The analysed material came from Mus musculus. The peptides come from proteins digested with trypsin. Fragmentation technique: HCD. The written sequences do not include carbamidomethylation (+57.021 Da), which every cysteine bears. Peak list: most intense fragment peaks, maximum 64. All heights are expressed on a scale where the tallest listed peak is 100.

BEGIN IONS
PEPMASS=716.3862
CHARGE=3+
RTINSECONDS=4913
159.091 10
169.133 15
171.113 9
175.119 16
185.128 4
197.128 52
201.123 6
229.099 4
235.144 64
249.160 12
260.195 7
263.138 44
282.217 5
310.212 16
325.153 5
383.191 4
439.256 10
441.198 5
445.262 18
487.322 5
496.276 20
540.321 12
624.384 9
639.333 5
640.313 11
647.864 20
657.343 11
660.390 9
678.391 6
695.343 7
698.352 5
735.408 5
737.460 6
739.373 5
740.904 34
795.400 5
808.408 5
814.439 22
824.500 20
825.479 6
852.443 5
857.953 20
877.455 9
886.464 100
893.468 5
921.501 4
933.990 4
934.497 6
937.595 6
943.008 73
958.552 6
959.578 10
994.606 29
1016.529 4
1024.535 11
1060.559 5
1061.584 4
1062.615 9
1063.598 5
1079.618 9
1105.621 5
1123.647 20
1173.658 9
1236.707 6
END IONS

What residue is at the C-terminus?
R (arginine).

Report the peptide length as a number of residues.
Residues: 18.

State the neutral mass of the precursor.
2146.137 Da. Working: subtract the proton mass 1.00728 from the m/z, then multiply by 3.

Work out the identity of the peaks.
W immonium at 159.091 | int. VP-CO at 169.133 | int. IG at 171.113 | y1 at 175.119 | int. VP at 197.128 | a2 at 235.144 | b2 at 263.138 | int. LVP at 310.212 | y3 at 445.262 | y9++ at 540.321 | y5-H2O at 639.333 | y5-NH3 at 640.313 | y11++ at 647.864 | y5 at 657.343 | y12++ at 740.904 | y13++ at 814.439 | y14++ at 857.953 | y15-H2O++ at 877.455 | y15++ at 886.464 | y16-NH3++ at 934.497 | y16++ at 943.008 | y17++ at 1024.535 | y9-NH3 at 1062.615

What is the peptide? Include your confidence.
VYIGSFWSQPLLVPDNRR
Estimated confidence: 99%

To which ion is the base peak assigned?
Identity of m/z 886.464: y15++ - the last 15 residues (GSFWSQPLLVPDNRR), charge 2+.

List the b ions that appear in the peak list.
b2.

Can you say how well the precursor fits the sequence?
Using the theoretical m/z of 716.3847, one obtains an error of +2.1 ppm.